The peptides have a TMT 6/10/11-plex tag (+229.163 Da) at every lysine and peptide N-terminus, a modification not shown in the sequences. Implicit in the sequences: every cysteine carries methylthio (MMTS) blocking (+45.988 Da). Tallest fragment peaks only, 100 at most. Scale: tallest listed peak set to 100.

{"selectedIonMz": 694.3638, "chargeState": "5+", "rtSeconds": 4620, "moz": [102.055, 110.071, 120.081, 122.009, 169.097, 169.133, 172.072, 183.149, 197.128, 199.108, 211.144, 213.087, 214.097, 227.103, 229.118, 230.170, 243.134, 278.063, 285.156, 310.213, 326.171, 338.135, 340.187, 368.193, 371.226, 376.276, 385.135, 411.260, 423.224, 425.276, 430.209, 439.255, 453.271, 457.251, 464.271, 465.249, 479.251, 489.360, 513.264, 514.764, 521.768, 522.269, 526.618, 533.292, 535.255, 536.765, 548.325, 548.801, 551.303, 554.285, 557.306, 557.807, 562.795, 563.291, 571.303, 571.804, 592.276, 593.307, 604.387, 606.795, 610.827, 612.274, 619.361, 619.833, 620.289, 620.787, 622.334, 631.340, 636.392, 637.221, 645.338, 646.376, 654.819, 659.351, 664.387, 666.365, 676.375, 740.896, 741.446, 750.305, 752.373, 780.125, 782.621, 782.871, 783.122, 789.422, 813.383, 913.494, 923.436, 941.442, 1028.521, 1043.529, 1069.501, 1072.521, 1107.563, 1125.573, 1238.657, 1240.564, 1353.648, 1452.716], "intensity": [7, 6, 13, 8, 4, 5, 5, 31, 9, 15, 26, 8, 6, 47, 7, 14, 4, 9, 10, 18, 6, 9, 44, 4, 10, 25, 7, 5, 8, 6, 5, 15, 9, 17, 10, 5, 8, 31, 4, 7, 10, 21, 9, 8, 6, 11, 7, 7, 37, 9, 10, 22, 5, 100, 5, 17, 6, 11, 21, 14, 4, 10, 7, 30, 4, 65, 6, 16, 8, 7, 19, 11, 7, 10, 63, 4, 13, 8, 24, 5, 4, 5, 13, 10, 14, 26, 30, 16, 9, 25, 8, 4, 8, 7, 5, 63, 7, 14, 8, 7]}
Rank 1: YASICQQNGIVPIVEPEILPDGDHDLK
Probability correct: 0.99
Modified residues: only the fixed ones | Chemical formula: C148[13C]8H249N35[15N]2O47S2 | Observed mass: 3466.783 Da | Residues whose order the peaks leave open: Y1-A2, N8-G9, P12-E15, G22-D23
Peak identities: 563.29: y8++; 664.39: b4; 1125.57: y8; 227.10: internal EP; 340.19: internal PEI; 551.30: b3; 183.15: internal PI-CO; 489.36: y2; 813.38: b5; 619.83: y9++; 211.14: internal PI; 789.42: y12++; 376.28: y1; 941.44: b6; 741.45: y4; 604.39: y3; 310.21: internal IVP; 457.25: y6++; 913.49: y6; 199.11: internal EP-CO; 439.26: internal PIVE; 230.17: intact tag; 1240.56: b9; 676.38: y10++; 646.38: b4-H2O; 285.16: internal NGI; 371.23: y4++; 464.27: b2; 554.29: y8-H2O++; 278.06: internal CQ; 197.13: internal VP; 923.44: b6-H2O; 526.62: y12+++; 453.27: internal PEIL; 213.09: internal PD; 636.39: a4; 1353.65: b10; 740.90: y11++; 533.29: b3-H2O; 1069.50: b7; 1028.52: y7; 229.12: internal VE; 385.14: internal PDGD; 1238.66: y9; 102.06: Imm-E; 1452.72: b11; 637.22: internal PDGDHD; 514.76: y7++; 326.17: internal VEP; 110.07: Imm-H; 172.07: internal NG; 169.13: internal VP-CO; 1107.56: y8-H2O; 243.13: internal EI; 610.83: y9-H2O++

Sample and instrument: The analysed material came from Mus musculus. Sample details: strain: C57BL/6J; material: quadriceps muscle; extract: TiO2 phosphopeptide enrichment (acetyl-lysine flow-through); sex: male; mixed groups: young, aged, aged + Corylin, pooled reference. Proteolysis was carried out with trypsin. Tandem mass spectra were obtained on Orbitrap Fusion Lumos.